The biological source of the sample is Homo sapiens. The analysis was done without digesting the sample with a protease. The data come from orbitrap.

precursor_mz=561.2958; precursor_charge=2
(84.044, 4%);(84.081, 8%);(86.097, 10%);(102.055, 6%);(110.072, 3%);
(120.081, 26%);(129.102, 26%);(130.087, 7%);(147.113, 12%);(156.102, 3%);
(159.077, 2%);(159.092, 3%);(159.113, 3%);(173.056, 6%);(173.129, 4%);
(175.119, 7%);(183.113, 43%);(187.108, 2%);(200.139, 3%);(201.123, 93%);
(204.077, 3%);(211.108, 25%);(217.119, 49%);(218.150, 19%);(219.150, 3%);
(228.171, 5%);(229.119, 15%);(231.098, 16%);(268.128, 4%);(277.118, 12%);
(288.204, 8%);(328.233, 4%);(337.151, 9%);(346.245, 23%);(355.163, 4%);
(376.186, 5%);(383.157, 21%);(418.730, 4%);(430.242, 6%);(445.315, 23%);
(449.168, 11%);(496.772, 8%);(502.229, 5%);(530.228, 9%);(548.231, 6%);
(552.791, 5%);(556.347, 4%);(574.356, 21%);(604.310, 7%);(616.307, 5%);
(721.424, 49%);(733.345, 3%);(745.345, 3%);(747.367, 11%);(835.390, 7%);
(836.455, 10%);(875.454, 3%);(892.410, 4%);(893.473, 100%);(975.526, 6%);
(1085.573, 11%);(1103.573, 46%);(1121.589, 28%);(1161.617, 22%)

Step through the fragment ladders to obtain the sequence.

The precursor at m/z 561.2958, charge 2+, has a neutral mass of 1120.577 Da.

Start at 19.018 (water plus a proton) and follow the y series from the C-terminus:
y1 147.113: +128.095 = K
y2 218.150: +71.037 = A
y3 346.245: +128.095 = K
y4 445.315: +99.070 = V
y5 574.356: +129.041 = E
y6 721.424: +147.068 = F
y7 836.455: +115.031 = D
y8 893.473: +57.018 = G
Last y ion to whole peptide (MH+): 228.11 = a gap consistent with D + L/I, or E + V, or M + P

Reading from the N-terminal end, the b series starts at a proton (1.007):
b2 229.119: +228.112 = a gap consistent with D + L/I, or E + V, or M + P
b(n) 548.231: +319.112 = residues left unassigned

These singly charged ions give only part of the sequence: <gap 228.112>GDFEVKAK.

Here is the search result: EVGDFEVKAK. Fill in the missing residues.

228.112 Da is EV, whose residues add up to 228.111.
The peptide's calculated mass is 1120.576 Da.

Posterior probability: 99%
Fragment ions: 147.113 y1+ | 218.150 y2+ | 346.245 y3+ | 445.315 y4+ | 574.356 y5+ | 721.424 y6+ | 836.455 y7+ | 418.730 y7++ | 893.473 y8+ | 496.772 y9++ | 229.119 b2+ | 548.231 b5+ | 129.102 y1-H2O+ | 130.087 y1-NH3+ | 200.139 y2-H2O+ | 328.233 y3-H2O+ | 556.347 y5-H2O+ | 875.454 y8-H2O+ | 211.108 b2-H2O+ | 268.128 b3-H2O+ | 383.157 b4-H2O+ | 530.228 b5-H2O+ | 102.055 a1+ | 201.123 a2+ | 1121.589 prec+ | 173.056 internal GD | 228.171 internal VK | 277.118 internal FE | 376.186 internal FEV | 449.168 internal GDFE | 84.044 imm E-H2O | 84.081 imm K-NH3 | 120.081 imm F